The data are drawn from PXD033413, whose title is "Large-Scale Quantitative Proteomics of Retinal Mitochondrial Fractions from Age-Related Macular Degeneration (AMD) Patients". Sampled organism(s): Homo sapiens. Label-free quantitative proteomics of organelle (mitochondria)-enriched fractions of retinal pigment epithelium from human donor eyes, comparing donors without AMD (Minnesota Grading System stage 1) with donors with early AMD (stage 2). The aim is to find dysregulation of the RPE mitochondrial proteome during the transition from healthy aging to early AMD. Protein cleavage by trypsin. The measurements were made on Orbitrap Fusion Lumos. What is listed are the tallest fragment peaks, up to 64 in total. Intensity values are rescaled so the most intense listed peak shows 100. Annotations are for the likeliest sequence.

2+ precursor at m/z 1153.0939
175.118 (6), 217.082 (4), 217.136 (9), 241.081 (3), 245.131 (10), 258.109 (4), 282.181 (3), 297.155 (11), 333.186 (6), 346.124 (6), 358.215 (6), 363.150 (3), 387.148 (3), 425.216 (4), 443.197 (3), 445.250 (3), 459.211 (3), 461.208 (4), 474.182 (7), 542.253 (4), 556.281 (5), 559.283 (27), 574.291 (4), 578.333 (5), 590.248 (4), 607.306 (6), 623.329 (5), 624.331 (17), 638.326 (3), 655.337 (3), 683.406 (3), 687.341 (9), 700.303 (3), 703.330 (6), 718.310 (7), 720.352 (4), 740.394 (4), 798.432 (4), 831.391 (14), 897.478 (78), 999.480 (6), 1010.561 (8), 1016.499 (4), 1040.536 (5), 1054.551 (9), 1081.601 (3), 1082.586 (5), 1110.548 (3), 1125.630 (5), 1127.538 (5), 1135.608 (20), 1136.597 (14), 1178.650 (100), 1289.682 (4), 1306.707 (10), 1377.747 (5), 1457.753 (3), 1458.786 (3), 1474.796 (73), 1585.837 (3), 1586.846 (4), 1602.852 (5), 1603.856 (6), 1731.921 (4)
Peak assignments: y1 175.118, int SE 217.082, a2 217.136, b2 245.131, int EQ 258.109, int PAL 282.181, int QPA 297.155, y3 333.186, int SEE 346.124, b3 358.215, int EEQ 387.148, int QPAQ 425.216, b4 445.250, int ISEE 459.211, int SEEQ 474.182, y5-NH3 542.253, b5-H2O 556.281, y5 559.283, b5 574.291, int PAQPAL 578.333, y6 687.341, b6 703.330, b7 831.391, y8 897.478, b9 999.480, y9 1010.561, y10 1081.601, b10 1127.538, y11 1178.650, y12-NH3 1289.682, y12 1306.707, y13 1377.747, y14 1474.796, y15-NH3 1585.837, y15-NH3 M+1 1586.846, y15 1602.852, y15 M+1 1603.856
First choice: MLISEEQPAQPALPIQPEGTR - 99%
Modifications: none
Mass error: -2.2 ppm
Intensity explained: 76%
Source protein: Type 2 phosphatidylinositol 4,5-bisphosphate 4-phosphatase (PIP4P2, Q8N4L2)
Residues: 131-151
Peptide ends: one end was not made by the enzyme